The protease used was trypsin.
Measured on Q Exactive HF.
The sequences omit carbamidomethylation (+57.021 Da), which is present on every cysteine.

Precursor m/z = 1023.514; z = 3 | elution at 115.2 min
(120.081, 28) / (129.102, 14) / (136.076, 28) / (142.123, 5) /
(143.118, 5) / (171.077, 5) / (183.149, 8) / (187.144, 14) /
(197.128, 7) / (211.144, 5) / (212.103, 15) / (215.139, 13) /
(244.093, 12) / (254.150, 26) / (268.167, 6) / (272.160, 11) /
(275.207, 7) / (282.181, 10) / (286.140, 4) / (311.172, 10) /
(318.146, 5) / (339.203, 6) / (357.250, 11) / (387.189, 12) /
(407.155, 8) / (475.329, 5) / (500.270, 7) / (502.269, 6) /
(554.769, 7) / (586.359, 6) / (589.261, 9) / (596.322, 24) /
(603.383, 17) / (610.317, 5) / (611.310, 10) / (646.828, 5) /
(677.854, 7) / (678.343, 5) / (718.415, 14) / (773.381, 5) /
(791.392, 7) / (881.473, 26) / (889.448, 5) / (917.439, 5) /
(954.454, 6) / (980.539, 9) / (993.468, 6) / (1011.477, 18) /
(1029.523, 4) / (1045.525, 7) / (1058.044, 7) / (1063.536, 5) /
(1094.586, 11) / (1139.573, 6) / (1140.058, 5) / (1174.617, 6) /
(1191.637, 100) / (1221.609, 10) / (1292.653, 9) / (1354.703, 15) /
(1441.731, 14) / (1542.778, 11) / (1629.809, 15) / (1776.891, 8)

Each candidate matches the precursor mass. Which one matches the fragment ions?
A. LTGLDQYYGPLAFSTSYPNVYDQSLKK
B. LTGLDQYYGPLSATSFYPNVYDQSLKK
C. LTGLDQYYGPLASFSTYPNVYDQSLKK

Candidate A: LTGLDQYYGPLAFSTSYPNVYDQSLKK. b and y ion matches: 26 for A, 21 for B and 24 for C.

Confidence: 0.99
Fragment ions:
120.08  imm F
129.10  y1-18
136.08  imm Y
183.15  internal-PL-28
187.14  a2
197.13  b2-18
211.14  internal-PL
212.10  internal-PN
215.14  b2
244.09  internal-DQ
254.15  b3-18
268.17  internal-GPL
272.16  b3
275.21  y2
282.18  internal-PLA
286.14  internal-GLD
311.17  internal-PNV
318.15  internal-YGP
339.20  internal-GPLA
387.19  internal-TGLD
407.16  internal-DQY
475.33  y4
500.27  b5
586.36  y5-17
589.26  internal-PNVYD
596.32  y10(2+)
603.38  y5
610.32  b6-18
677.85  y11(2+)
718.42  y6
773.38  b7-18
791.39  b7
881.47  y7
954.45  b8
980.54  y8
993.47  b9-18
1011.48  b9
1029.52  y18(2+)
1058.04  y19(2+)
1094.59  y9
1139.57  y20(2+)
1174.62  y10-17
1191.64  y10
1221.61  b11
1292.65  b12
1354.70  y11
1441.73  y12
1542.78  y13
1629.81  y14
1776.89  y15